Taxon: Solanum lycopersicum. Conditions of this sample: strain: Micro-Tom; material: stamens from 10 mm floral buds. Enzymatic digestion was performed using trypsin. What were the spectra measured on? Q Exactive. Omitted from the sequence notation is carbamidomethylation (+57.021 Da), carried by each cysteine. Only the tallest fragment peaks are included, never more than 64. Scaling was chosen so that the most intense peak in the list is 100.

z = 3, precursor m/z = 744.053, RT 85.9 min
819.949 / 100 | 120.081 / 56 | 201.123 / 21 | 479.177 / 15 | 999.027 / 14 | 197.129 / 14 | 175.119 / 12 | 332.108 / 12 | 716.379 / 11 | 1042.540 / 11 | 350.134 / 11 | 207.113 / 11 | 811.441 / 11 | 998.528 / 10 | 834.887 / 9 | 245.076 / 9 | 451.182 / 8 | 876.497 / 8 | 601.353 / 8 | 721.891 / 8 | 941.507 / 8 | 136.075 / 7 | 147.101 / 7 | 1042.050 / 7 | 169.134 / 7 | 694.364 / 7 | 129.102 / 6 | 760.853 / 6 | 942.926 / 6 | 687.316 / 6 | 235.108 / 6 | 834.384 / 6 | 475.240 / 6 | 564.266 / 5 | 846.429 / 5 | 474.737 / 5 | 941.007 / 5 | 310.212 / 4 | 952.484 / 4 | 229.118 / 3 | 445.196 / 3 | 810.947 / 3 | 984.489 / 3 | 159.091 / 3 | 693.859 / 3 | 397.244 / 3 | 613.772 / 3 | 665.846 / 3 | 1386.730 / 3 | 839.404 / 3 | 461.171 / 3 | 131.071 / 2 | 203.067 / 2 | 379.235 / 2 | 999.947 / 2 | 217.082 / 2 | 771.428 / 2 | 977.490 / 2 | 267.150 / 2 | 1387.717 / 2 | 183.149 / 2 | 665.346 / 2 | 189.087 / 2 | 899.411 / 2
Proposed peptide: FSDEIPVISLQGIDDVNGRR
Estimated probability: 99%
Mods: none | Formula: C96H156N28O33 | Calculated monoisotopic mass: 2229.1390 Da | Intensity explained: 76% | Cleavages seen: 11 of 19 | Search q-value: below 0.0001 | Measured neutral mass: 2229.137 Da | Order not fixed by the main ion series: S9-D14, V16-R19
Assignments: y1 = 175.119, y5 = 601.353, y6 = 716.379, y12²⁺ = 665.346, y13²⁺ = 721.891, y14²⁺ = 771.428, y15²⁺ = 819.949, y16²⁺ = 876.497, y17²⁺ = 941.007, y18²⁺ = 998.528, y19²⁺ = 1042.050, b2 = 235.108, b3 = 350.134, b4 = 479.177, y9-NH3 = 984.489, y15-H2O²⁺ = 810.947, y15-NH3²⁺ = 811.441, b4-H2O = 461.171, a2 = 207.113, a4 = 451.182, internal PV-CO = 169.134, internal PV = 197.129, internal IS = 201.123, internal SD = 203.067, internal DE-CO = 217.082, internal ID = 229.118, internal DE = 245.076, internal IPV = 310.212, internal SDE = 332.108, internal PVIS = 397.244, internal SDEI = 445.196, immonium F = 120.081, y12²⁺ iso1 = 665.846, y17²⁺ iso1 = 941.507, y18²⁺ iso1 = 999.027